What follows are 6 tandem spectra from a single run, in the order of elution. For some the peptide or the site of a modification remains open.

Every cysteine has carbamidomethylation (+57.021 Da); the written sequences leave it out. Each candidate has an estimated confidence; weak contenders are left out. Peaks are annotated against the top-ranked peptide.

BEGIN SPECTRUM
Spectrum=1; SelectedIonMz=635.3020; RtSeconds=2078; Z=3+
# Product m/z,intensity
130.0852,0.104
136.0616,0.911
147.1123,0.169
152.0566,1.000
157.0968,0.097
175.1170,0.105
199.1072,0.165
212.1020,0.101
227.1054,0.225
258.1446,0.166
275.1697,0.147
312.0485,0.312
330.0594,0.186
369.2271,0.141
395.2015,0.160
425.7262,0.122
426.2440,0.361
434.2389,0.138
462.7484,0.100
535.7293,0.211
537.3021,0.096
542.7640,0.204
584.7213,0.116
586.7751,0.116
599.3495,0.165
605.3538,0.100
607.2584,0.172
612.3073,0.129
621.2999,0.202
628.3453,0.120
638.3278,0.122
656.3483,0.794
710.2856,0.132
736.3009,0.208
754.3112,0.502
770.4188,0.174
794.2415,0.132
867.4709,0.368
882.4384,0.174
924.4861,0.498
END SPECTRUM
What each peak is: 147.11 y1 +K, 275.17 y2 +Q, 599.35 y5 +PNI, 770.42 y7 +NG, 867.47 y8 +P, 434.24 y8²⁺, 924.49 y9 +G, 462.75 y9²⁺, 754.31 b6, 130.09 y1-NH3, 258.14 y2-NH3, 425.73 y8-NH3²⁺, 426.24 b4-H3PO4, 607.26 b5-H2O, 736.30 b6-H2O, 882.44 b8-H3PO4, 212.10 internal PN
Matches:
#1 RSS(+79.97)ITEPEGPNGPNIQK (confidence 55%)
#2 RS(+79.97)SITEPEGPNGPNIQK (confidence 40%)
The site of the modification is ambiguous.

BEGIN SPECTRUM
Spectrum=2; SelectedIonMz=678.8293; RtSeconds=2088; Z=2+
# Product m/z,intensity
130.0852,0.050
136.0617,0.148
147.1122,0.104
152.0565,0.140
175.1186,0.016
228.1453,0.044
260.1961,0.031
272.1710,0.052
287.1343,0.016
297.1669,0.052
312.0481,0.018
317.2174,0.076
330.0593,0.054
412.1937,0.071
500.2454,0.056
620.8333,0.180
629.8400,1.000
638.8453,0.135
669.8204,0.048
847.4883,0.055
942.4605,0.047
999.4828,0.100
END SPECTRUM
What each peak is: 147.11 y1 +K, 260.20 y2 +L, 317.22 y3 +G, 847.49 y8, 228.15 b2 +RA, 130.09 y1-NH3, 297.17 b3-H3PO4, 412.19 b4-H3PO4, 942.46 b9-H3PO4, 999.48 b10-H3PO4, 500.25 b10-H3PO4²⁺, 629.84 parent-H3PO4²⁺, 669.82 parent-H2O²⁺, 287.13 internal TQG
Matches:
#1 RAS(+79.97)DTSLTQGLK (confidence 95%)

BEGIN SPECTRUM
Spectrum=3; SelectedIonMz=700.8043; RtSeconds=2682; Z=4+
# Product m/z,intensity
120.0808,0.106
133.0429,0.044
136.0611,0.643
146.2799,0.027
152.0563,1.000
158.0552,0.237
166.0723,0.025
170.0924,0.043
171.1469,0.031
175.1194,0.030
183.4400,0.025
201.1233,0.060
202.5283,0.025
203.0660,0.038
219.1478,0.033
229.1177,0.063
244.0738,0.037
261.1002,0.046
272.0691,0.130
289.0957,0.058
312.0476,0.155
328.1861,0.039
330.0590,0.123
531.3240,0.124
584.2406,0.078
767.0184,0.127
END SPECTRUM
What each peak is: no assignments
Matches: unknown

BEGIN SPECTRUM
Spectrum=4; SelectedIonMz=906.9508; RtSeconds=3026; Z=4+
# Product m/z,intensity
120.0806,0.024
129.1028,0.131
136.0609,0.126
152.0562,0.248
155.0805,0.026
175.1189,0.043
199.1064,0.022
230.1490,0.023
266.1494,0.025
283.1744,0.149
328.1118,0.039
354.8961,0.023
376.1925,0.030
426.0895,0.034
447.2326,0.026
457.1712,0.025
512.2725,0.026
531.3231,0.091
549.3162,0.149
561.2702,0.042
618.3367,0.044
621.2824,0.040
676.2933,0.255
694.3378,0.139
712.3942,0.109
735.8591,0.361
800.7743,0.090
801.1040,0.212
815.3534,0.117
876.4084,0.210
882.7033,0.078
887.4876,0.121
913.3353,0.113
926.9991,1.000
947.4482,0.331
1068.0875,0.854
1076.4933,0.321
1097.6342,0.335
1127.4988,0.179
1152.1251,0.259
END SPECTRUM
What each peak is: 175.12 y1 +R, 531.32 y5, 887.49 y8 +LQD, 1097.63 y10 +PL, 549.32 y10²⁺, 927.00 y17²⁺, 618.34 y17³⁺, 1068.09 y20²⁺ +PGK, 712.39 y20³⁺, 1152.13 y22²⁺ +PA, 800.77 y23³⁺ +P, 328.11 b3 +(-17.03)-QES, 913.34 b7, 457.17 b7²⁺, 815.35 b7-H3PO4, 1127.50 b11-H3PO4, 155.08 internal GP, 266.15 internal PPA, 283.17 internal PGK, 120.08 F immonium, 801.10 y23³⁺+i
Matches:
#1 (-17.03)-QESFT(+79.97)KEPASGPPAPGKPPHISSHPLLQDLAATR (confidence 65%)
#2 (-17.03)-QESFTKEPAS(+79.97)GPPAPGKPPHISSHPLLQDLAATR (confidence 20%)
#3 something unlisted (confidence 15%)
The site of the modification is ambiguous.

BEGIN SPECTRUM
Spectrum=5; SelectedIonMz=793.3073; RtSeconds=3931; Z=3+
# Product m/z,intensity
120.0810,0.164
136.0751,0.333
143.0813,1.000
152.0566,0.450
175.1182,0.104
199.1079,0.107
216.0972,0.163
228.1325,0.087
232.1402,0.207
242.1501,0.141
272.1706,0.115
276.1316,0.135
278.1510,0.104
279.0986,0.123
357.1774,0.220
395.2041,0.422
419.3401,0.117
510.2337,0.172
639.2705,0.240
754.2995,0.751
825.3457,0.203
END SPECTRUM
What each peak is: no assignments
Matches: no peptide assigned

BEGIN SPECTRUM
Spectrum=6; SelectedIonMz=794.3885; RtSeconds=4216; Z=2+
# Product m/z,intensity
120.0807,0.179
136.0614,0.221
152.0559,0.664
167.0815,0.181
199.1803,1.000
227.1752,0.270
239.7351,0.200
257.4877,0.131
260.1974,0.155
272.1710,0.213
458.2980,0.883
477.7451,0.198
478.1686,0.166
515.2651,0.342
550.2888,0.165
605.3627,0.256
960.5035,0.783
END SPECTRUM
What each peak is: 260.20 y2 +LK, 458.30 y4 +PT, 605.36 y5 +F, 960.50 y8 +PEE, 227.18 b2 +LL, 515.27 y9-H3PO4²⁺, 199.18 a2, 120.08 F immonium
Matches:
#1 LLSFS(+79.97)PEEFPTLK (confidence 95%)

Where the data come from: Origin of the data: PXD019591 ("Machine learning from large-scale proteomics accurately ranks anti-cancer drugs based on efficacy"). Sampled organism(s): Homo sapiens. Sample details: material: cancer cell line. The protein sample was treated with trypsin for digestion. Instrument | Q Exactive Plus.